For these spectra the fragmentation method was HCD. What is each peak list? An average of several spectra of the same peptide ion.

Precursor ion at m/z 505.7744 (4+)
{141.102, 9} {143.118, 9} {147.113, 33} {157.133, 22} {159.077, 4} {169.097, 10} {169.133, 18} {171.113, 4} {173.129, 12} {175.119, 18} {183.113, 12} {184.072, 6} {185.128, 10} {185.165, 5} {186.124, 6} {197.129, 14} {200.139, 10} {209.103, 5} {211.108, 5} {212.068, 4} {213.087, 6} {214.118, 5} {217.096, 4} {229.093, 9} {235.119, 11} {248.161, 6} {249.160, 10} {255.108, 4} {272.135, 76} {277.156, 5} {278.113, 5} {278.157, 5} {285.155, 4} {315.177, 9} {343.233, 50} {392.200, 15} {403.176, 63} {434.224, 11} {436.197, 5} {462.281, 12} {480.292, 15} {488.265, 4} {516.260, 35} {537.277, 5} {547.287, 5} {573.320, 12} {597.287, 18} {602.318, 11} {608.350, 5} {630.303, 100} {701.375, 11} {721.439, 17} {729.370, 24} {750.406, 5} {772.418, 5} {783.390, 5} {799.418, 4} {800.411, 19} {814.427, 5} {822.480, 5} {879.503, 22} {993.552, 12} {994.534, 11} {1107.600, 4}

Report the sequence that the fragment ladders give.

Precursor m/z = 505.7744, charge = 4+, neutral mass = 2019.068 Da.

y-ion ladder, read starting at the C-terminus, from H2O plus a proton (19.018):
y1 147.113: +128.095 = K
y3 343.233: +196.120 = a gap that may be P + V (this step gives no order)
y4 480.292: +137.059 = H
y5 608.350: +128.058 = Q
y6 721.439: +113.089 = L/I
y7 822.480: +101.041 = T
y8 879.503: +57.023 = G
y9 993.552: +114.049 = N
Delta mass, final y ion to intact peptide (MH+): 1026.52 = residues left unassigned

b ladder as read from the N-terminus, with a proton (1.007) as the base:
b2 272.135: +271.128 = a gap that may be D + R (this step gives no order)
b3 403.176: +131.041 = M
b4 516.260: +113.084 = L/I
b5 630.303: +114.043 = N
b6 729.370: +99.067 = V
b7 800.411: +71.041 = A

The complement of y 993.552 lies 227.12 from b 800.411: a gap that may be A + R, or L/I + N, or Q + V (this step gives no order)

Reading, N- to C-terminus: [gap 271.128]MLNVA[gap 227.12]NGTLQH[gap 196.120]K (unresolved stretches are given as masses). Mass does not tell L from I, so L stands for either.

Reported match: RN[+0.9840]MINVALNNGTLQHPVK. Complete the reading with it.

RN[+0.9840] accounts for the 271.128 gap (calc. 271.128).
LN accounts for the 227.12 gap (calc. 227.127).
PV accounts for the 196.120 gap (calc. 196.121).
Peptide mass: 2019.068 Da (calculated).

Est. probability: 0.99
Peak annotations: [(630.303, "b5"), (272.135, "b2"), (403.176, "b3"), (343.233, "y3"), (516.260, "b4"), (147.113, "y1"), (729.370, "b6"), (879.503, "y8"), (157.133, "internal AL-CO"), (800.411, "b7"), (169.133, "internal PV-CO"), (721.439, "y6"), (480.292, "y4"), (197.129, "internal PV"), (462.281, "y4-H2O"), (993.552, "y9"), (701.375, "a6"), (235.119, "internal HP"), (185.128, "internal AL"), (229.093, "internal NN"), (143.118, "internal VA-CO"), (186.124, "internal NV-CO"), (772.418, "a7"), (822.480, "y7"), (608.350, "y5"), (214.118, "internal NV"), (285.155, "internal NVA"), (255.108, "b2-NH3"), (171.113, "internal VA"), (159.077, "internal GT"), (488.265, "a4")]